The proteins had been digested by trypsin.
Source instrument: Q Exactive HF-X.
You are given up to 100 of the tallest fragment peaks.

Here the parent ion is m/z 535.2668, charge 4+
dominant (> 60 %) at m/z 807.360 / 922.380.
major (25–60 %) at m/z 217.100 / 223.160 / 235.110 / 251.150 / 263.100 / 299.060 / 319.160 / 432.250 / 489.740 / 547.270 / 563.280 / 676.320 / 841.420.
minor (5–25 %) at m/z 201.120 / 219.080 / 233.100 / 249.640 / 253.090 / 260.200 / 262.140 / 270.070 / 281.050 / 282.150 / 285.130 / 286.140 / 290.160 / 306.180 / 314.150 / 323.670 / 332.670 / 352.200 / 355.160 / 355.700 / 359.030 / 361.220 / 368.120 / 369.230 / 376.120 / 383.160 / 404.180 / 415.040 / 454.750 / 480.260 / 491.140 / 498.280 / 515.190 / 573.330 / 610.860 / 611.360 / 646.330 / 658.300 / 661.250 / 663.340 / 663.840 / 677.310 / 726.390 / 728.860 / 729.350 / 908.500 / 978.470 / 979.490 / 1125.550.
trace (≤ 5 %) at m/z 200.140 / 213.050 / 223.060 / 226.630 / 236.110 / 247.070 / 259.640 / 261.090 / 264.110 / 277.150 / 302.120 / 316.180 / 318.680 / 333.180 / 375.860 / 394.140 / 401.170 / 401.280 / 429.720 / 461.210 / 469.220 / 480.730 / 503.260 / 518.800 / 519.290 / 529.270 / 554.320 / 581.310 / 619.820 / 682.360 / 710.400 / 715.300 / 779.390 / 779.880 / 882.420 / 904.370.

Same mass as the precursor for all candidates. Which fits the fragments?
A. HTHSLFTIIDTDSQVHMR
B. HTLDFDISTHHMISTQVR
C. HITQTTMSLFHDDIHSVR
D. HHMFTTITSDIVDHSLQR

C, HITQTTMSLFHDDIHSVR. Ion types: b and y; matched: 0 for A, 1 for B, 21 for C and 1 for D.

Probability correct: 99%
Ions assigned: 249.640 y4++; 251.150 b2; 282.150 b5-H2O++; 306.180 y5++; 332.670 b6-H2O++; 352.200 b3; 361.220 y3; 368.120 internal-HDD; 375.860 y9+++; 480.260 b4; 480.730 y8-H2O++; 489.740 y8++; 498.280 y4; 515.190 internal-FHDD; 563.280 y9++; 581.310 b5; 611.360 y5; 619.820 y10++; 663.340 y11++; 663.840 y11++ M+1; 682.360 b6; 726.390 y6; 728.860 y12++; 779.390 y13++; 841.420 y7; 882.420 b8-H2O; 978.470 y8; 1125.550 y9